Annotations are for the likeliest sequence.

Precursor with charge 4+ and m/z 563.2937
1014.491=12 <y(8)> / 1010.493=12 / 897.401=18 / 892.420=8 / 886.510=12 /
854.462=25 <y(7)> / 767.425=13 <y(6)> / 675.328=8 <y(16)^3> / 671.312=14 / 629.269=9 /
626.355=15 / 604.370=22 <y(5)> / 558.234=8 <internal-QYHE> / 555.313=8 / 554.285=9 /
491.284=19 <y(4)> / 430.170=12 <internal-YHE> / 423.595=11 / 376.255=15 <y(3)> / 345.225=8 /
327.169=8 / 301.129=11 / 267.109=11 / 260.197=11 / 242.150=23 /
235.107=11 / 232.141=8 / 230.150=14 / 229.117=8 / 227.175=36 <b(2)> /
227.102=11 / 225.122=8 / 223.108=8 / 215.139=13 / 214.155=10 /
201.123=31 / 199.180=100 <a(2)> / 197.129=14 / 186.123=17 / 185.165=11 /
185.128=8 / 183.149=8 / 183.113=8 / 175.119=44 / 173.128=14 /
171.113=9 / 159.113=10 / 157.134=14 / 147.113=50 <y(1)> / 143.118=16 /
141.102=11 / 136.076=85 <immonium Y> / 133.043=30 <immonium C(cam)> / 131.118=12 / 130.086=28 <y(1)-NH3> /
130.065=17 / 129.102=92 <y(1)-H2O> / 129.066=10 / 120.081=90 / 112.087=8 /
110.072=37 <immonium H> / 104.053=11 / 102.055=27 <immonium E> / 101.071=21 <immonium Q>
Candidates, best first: {"LLIQYHEPELC(+57.02)SYLDTKK": "90%"}
Calculated mass: 2249.1402 Da
Precursor mass error: +2.4 ppm
Explained intensity: 50%
Backbone bonds with an ion: 8 of 17
Protein match: TBC1 domain family member 23 (TBC1D23, Q9NUY8)
Species: Homo sapiens
Precursor neutral mass: 2249.146 Da
Residues the ladder does not order: I3-L10, T16-K17

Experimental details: The sample originates from Homo sapiens. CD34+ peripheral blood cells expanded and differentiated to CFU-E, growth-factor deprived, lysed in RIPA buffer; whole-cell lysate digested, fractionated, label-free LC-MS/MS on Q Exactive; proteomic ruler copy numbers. Sample conditions: strain: primary erythroid progenitor (CFU-E) cells; material: whole cell lysate; clinical group: healthy donor; treatment: unstimulated, growth factor deprived; method: label-free LC-MS/MS, Q Exactive. Proteolysis was carried out with trypsin. Fragmentation method: HCD.